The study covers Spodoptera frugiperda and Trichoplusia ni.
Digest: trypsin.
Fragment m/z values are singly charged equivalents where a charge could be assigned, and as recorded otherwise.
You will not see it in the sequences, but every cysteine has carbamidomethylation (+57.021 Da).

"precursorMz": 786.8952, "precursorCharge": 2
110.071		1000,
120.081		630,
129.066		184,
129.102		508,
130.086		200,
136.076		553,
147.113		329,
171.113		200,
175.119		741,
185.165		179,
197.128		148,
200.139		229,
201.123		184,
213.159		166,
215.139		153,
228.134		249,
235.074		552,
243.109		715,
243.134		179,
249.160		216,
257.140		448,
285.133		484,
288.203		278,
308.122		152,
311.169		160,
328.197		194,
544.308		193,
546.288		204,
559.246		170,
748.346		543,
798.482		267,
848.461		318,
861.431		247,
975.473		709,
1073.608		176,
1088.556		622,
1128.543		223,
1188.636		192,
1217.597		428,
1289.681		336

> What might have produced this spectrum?
AGNLEINISDEELR - 0.99

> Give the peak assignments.
175.119 y1 | 288.203 y2 | 546.288 y4 | 748.346 y6 | 861.431 y7 | 975.473 y8 | 1088.556 y9 | 1217.597 y10 | 129.066 b2 | 243.109 b3

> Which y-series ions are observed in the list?
y1, y2, y4, y6, y7, y8, y9 and y10.